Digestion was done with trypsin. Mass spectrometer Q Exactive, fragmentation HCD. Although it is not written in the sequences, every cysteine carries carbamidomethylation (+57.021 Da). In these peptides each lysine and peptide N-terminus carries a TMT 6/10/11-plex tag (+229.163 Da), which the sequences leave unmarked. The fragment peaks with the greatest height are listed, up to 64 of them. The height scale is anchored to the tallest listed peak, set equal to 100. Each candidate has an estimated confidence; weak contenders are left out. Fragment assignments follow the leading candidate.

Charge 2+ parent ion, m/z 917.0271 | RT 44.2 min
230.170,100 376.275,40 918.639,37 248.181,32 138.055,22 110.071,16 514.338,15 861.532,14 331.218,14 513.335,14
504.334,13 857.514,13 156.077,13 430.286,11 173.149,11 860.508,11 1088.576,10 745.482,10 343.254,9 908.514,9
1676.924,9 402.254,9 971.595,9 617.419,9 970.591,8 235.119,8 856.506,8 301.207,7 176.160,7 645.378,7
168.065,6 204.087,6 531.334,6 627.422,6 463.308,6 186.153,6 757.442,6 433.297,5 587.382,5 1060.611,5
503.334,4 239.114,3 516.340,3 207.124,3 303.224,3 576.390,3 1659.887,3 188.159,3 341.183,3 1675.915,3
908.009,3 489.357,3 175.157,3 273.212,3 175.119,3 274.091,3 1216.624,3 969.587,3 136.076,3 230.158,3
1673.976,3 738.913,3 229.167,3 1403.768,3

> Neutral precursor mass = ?
Computed: 1832.040 Da. Method: (m/z − 1.00728) × 2.

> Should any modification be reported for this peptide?
Nope.

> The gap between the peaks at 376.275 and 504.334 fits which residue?
The step is 128.059; glutamine (Q) has residue mass 128.059 and matches it.

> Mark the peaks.
y1 +K = 376.28 | y2 +Q = 504.33 | y3 +L = 617.42 | y4 +Q = 745.48 | y5 +D = 860.51 | y7 +TV = 1060.61 | y10 +TNQ = 1403.77 | b1 +T = 331.22 | b2 +V = 430.29 | b3 +T = 531.33 | b4 +N = 645.38 | b8 = 1088.58 | a1 = 303.22 | a3 = 503.33 | precursor-NH3^2+ = 908.51 | intact tag = 230.17

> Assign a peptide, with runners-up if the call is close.
TVTNQTVDQLQK 99%

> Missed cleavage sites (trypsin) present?
None were missed.

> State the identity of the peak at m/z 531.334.
m/z: 531.334 | Ion: b3 | Description: the first 3 residues (TVT), charge 1+

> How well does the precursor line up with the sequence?
Compared with the calculated m/z (917.0277), the error amounts to -0.7 ppm.

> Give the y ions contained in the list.
y1, y2, y3, y4, y5, y7 and y10.